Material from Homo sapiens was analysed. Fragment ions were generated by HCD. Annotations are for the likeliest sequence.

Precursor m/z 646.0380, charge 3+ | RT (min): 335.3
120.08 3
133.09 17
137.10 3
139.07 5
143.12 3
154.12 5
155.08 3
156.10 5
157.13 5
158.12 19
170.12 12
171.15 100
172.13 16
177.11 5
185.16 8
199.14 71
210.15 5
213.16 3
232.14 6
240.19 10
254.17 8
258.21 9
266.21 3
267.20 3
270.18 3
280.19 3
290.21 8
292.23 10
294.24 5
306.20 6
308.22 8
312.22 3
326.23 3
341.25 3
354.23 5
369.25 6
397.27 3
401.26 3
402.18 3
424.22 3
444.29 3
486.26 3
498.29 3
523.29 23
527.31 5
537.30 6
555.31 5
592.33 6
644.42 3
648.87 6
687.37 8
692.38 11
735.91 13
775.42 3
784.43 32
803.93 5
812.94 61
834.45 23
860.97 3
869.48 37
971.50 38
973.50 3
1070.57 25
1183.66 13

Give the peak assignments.
232.14 [y2]; 444.29 [y4]; 687.37 [y6]; 834.45 [y7]; 971.50 [y8]; 486.26 [y8++]; 1070.57 [y9]; 1183.66 [y10]; 592.33 [y10++]; 648.87 [y11++]; 692.38 [y12++]; 735.91 [y13++]; 784.43 [y14++]; 812.94 [y15++]; 869.48 [y16++]; 199.14 [b2]; 312.22 [b3]; 369.25 [b4]; 775.42 [y14-H2O++]; 803.93 [y15-H2O++]; 860.97 [y16-NH3++]; 171.15 [a2]; 155.08 [GP internal]; 185.16 [VI-CO internal]; 213.16 [VI internal]; 270.18 [VIG internal]; 498.29 [PSSLI internal]; 120.08 [immonium F]

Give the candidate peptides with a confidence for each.
VVIGPSSLIVHFNEVIGR [secure, 99%]

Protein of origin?
Hepatocyte growth factor receptor (MET, P08581), residues 1069 to 1086.